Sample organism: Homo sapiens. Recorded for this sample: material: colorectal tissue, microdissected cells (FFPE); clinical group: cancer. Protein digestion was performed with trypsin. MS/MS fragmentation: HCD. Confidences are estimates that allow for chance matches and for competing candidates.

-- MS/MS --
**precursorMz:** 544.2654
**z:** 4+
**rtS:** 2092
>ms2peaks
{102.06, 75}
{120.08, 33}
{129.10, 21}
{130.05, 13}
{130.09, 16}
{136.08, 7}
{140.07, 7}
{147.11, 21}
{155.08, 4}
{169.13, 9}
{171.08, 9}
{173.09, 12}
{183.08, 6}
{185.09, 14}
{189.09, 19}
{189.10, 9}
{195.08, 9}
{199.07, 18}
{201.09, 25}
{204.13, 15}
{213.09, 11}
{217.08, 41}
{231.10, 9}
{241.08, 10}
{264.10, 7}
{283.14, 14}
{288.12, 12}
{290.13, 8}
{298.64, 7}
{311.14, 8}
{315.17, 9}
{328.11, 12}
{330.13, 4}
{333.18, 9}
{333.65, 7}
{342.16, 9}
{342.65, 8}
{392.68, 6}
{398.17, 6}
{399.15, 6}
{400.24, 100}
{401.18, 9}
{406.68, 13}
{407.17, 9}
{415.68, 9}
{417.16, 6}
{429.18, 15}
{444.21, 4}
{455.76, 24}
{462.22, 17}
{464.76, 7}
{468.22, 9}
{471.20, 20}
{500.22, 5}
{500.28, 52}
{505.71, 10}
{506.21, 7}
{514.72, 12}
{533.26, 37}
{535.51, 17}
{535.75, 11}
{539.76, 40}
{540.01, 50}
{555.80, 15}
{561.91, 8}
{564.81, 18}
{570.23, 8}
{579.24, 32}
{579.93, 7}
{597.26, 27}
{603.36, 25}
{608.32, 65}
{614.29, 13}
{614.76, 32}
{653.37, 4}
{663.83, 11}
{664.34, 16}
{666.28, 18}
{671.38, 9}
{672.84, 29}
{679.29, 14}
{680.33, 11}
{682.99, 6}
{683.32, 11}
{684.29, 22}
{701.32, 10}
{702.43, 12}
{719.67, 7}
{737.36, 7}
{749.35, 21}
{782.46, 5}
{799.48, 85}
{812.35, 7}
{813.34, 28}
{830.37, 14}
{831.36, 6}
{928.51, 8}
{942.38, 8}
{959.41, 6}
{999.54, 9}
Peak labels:
y1 +K	147.11
y5	603.36
y6 +V	702.43
y7 +P	799.48
y7^2	400.24
y8^2 +E	464.76
y9^2 +A	500.28
y10^2 +E	564.81
y11^2 +S	608.32
y12^2 +E	672.84
y13^2 +E	737.36
b5	614.29
b6 +S	701.32
b7 +E	830.37
b7^2	415.68
b8 +E	959.41
y1-H2O	129.10
y1-NH3	130.09
y7-NH3	782.46
y8-H2O^2	455.76
y10-H2O^2	555.80
y12-H2O^2	663.83
y12-NH3^2	664.34
b2-NH3	183.08
b4-NH3	468.22
b5-NH3	597.26
b5-H2O^2	298.64
b6-H2O	683.32
b6-NH3	684.29
b6-H2O^2	342.16
b6-NH3^2	342.65
b7-H2O	812.35
b7-NH3	813.34
b7-H2O^2	406.68
b7-NH3^2	407.17
b8-NH3	942.38
b8-H2O^2	471.20
b9-H2O^2	514.72
b10-H2O^2	579.24
b11-H2O^2	614.76
b12-H2O^2	679.29
precursor-H2O^4	539.76
precursor-NH3^4	540.01
int. TA-H2O	155.08
int. TA	173.09
int. ES-CO	189.09
int. ES-H2O	199.07
int. EA	201.09
int. ES	217.08
int. SEA	288.12
int. EAE	330.13
int. ESEA	417.16
int. PVQRTA	653.37
imm E	102.06
Peptide: QAREESEESEAEPVQRTAK
Confidence in the match: 0.99
Other candidates: none
Modified residues: none
Calculated monoisotopic mass: 2173.0247 Da
Matched intensity: 70%
Taxon: Homo sapiens
Precursor neutral mass: 2173.032 Da
Residues the ladder does not order: Q1-E5, Q15-A18